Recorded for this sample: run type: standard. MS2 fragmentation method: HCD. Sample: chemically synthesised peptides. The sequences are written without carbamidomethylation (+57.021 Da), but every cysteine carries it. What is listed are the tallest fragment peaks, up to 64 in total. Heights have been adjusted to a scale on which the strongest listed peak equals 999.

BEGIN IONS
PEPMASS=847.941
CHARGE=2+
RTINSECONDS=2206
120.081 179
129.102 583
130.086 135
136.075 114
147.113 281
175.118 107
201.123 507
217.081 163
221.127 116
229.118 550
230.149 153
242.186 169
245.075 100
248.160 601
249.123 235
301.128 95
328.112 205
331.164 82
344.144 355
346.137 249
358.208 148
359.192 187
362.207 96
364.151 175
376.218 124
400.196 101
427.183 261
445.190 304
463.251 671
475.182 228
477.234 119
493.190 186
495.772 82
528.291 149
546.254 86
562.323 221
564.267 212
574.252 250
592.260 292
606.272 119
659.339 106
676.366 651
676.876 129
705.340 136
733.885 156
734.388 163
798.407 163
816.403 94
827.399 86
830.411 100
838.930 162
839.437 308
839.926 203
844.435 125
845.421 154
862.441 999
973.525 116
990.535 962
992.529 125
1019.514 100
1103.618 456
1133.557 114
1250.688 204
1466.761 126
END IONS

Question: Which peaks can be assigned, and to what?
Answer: 147.113 (y1); 248.160 (y2); 376.218 (y3); 463.251 (y4); 562.323 (y5); 676.366 (y6); 862.441 (y7); 990.535 (y8); 495.772 (y8++); 1103.618 (y9); 1250.688 (y10); 1466.761 (y12); 733.885 (y12++); 798.407 (y13++); 229.118 (b2); 344.144 (b3); 445.190 (b4); 592.260 (b5); 705.340 (b6); 1019.514 (b8); 1133.557 (b9); 129.102 (y1-H2O); 130.086 (y1-NH3); 230.149 (y2-H2O); 358.208 (y3-H2O); 359.192 (y3-NH3); 659.339 (y6-NH3); 844.435 (y7-H2O); 845.421 (y7-NH3); 427.183 (b4-H2O); 574.252 (b5-H2O); 201.123 (a2); 564.267 (a5); 838.930 (precursor-H2O++); 217.081 (int DT); 221.127 (int TF-CO); 242.186 (int IK); 245.075 (int ED); 249.123 (int TF); 301.128 (int WN); 346.137 (int DTF-H2O); 362.207 (int TFI); 364.151 (int DTF); 400.196 (int WNV); 477.234 (int DTFI); 493.190 (int EDTF); 528.291 (int KWNV); 120.081 (imm. F); 734.388 (y12++ 13C); 839.437 (precursor-H2O++ 13C)

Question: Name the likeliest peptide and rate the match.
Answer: VEDTFIKWNVSQTK
P(correct): 99%

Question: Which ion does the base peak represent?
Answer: m/z: 862.441 | Ion: y7 | Description: the last 7 residues (WNVSQTK), charge 1+

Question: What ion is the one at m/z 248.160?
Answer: m/z 248.160 represents y2, namely the last 2 residues (TK), charge 1+.

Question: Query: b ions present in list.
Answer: b2, b3, b4, b5, b6, b8 and b9.

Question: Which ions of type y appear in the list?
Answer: y1, y2, y3, y4, y5, y6, y7, y8, y9, y10, y12 and y13.